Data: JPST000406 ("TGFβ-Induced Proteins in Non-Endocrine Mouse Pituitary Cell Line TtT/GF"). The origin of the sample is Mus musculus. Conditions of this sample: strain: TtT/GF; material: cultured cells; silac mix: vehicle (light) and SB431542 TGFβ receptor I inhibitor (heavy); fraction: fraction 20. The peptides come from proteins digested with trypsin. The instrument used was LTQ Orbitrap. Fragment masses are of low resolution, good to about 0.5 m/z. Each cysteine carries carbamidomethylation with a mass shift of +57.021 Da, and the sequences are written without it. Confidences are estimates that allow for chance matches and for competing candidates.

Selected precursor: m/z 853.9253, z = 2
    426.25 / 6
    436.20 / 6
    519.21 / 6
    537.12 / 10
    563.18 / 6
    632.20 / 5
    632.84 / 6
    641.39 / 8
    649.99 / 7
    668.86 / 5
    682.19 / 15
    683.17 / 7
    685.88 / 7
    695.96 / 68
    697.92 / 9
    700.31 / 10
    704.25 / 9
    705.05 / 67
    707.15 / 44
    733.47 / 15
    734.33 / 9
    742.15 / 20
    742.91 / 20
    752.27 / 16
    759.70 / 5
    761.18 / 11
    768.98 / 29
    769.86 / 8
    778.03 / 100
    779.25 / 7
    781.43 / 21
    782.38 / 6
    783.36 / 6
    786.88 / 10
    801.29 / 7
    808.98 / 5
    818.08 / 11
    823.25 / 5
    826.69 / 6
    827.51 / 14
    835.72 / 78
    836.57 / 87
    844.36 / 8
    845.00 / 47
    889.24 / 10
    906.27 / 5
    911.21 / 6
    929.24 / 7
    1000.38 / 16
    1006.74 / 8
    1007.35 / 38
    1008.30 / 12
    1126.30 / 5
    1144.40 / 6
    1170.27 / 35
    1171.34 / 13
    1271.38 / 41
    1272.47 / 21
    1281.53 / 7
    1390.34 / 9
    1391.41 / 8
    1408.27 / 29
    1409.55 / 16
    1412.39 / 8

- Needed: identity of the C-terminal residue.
  It is lysine (K).

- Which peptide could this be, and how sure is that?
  {"NAIHTYTQAGSHMAAK[Label:13C(6)]": 0.99}

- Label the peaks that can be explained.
  426.25,y4
436.20,b4
519.21,b5-H2O
537.12,b5
563.18,y5
641.39,b12++
649.99,y6
682.19,b6-H2O
700.31,b6
705.05,y13++
707.15,y7
742.15,b14++
752.27,y14-H2O++
761.18,y14++ or y8-NH3
778.03,y8
801.29,b7
845.00,precursor-H2O++
889.24,y9-NH3
906.27,y9
911.21,b8-H2O
929.24,b8
1000.38,b9
1007.35,y10
1008.30,y10 M+1
1126.30,b11-H2O
1144.40,b11
1170.27,y11
1171.34,y11 M+1
1271.38,y12
1272.47,y12 M+1
1281.53,b12
1408.27,y13
1412.39,b13